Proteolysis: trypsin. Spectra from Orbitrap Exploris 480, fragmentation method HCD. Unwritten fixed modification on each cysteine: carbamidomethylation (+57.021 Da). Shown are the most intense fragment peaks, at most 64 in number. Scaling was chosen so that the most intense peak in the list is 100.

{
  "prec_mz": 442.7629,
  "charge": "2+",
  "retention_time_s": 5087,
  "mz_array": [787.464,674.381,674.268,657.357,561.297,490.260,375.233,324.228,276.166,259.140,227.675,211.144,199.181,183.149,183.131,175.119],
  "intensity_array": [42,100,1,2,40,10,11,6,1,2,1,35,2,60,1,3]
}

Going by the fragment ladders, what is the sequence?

Precursor m/z 442.7629, charge 2+, neutral mass 883.511 Da.

y series | from C-terminus | start H2O + H+ (19.018):
y1 175.119: +156.101 = R
y2 276.166: +101.047 = T
y3 375.233: +99.067 = V
y4 490.260: +115.027 = D
y5 561.297: +71.037 = A
y6 674.381: +113.084 = L/I
y7 787.464: +113.083 = L/I
MH+ minus the last y ion: 97.05 = P

b series from the N-terminal end, starting value H+ (1.007):
b2 211.144: +210.137 = possibly L/I + P
b3 324.228: +113.084 = L/I

It matches PLLADVTR, which is 883.513 Da by calculation. Telling L from I takes more than these masses.

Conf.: 99%
Marked peaks: 175.119 is y1 | 276.166 is y2 | 375.233 is y3 | 490.260 is y4 | 561.297 is y5 | 674.381 is y6 | 787.464 is y7 | 211.144 is b2 | 324.228 is b3 | 259.140 is y2-NH3 | 657.357 is y6-NH3 | 183.149 is a2